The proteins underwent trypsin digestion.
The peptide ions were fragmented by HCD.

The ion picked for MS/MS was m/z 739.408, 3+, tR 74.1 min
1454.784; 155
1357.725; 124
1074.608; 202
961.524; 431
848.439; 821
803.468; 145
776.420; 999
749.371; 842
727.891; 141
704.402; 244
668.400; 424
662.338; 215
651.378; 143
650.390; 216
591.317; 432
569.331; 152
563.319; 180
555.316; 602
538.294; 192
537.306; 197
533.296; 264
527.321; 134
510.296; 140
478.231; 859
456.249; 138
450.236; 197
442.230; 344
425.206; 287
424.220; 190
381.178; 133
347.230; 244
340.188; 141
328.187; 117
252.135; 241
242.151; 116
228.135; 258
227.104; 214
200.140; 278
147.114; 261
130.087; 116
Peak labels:
mz,ion
147.114,y1
347.230,y3
533.296,y5
662.338,y6
749.371,y7
848.439,y8
961.524,y9
1074.608,y10
1357.725,y13
1454.784,y14
727.891,y14(2+)
776.420,y15(2+)
130.087,y1-NH3
227.104,int(PE)
252.135,int(PPG)
328.187,int(VID)
340.188,int(PEL)
381.178,int(PGPE)
478.231,int(PPGPE)
591.317,int(PPGPEL)
Possible peptides:
1. [Gln->pyro-Glu]-QVIDIIPPGPELLVSEGESIK, 0.99
Mods: cyclisation to pyroglutamate on the N-terminus
Elemental formula: C101H166N22O33
Theoretical neutral mass: 2215.1988 Da
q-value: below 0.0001
Measured neutral mass: 2215.202 Da
Order taken from the database: Q1-I6, G9-E11, G17-E18, S19-I20